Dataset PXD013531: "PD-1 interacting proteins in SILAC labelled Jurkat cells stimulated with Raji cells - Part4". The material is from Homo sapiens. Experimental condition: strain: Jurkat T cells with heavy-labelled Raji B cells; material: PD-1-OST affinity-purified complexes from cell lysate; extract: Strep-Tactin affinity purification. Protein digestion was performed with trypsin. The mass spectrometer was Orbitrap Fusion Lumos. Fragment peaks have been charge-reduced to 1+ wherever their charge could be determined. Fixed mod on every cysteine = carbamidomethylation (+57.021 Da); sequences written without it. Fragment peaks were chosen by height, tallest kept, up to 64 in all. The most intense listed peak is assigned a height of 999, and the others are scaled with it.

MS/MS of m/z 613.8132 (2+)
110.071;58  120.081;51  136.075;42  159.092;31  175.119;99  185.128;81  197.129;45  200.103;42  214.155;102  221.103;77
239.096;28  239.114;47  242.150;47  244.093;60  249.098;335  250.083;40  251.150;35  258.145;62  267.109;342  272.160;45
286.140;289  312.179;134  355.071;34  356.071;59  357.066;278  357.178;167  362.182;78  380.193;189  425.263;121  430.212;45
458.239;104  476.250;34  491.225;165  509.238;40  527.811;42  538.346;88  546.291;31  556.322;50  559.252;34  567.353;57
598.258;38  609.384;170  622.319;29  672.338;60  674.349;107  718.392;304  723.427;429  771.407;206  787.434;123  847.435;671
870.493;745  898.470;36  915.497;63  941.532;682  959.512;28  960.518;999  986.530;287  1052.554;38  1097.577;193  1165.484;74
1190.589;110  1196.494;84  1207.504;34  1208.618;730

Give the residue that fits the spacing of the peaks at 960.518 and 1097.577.
For a gap of 137.059, the match is histidine (H), with residue mass 137.059.

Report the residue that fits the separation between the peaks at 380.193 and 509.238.
A difference of 129.045 is observed; it matches glutamate (E), residue mass 129.043.

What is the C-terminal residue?
R, that is, arginine.

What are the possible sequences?
EHLELFWSR[+10.0083]
Match confidence: 0.99
Next best: nothing close

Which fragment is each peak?
110.071 = Imm-H | 120.081 = Imm-F | 159.092 = Imm-W | 185.128 = y1 | 239.114 = a2 | 249.098 = b2-H2O | 267.109 = b2 | 272.160 = y2 | 362.182 = b3-H2O | 380.193 = b3 | 458.239 = y3 | 491.225 = b4-H2O | 509.238 = b4 | 622.319 = b5 | 718.392 = y5 | 847.435 = y6 | 960.518 = y7 | 1097.577 = y8

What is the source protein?
Clathrin heavy chain 2 (CLTCL1, P53675), residues 1334 to 1342; number of other genes with the same peptide: 1.

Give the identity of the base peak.
m/z 960.518: y7, the last 7 residues (LELFWSR), charge 1+.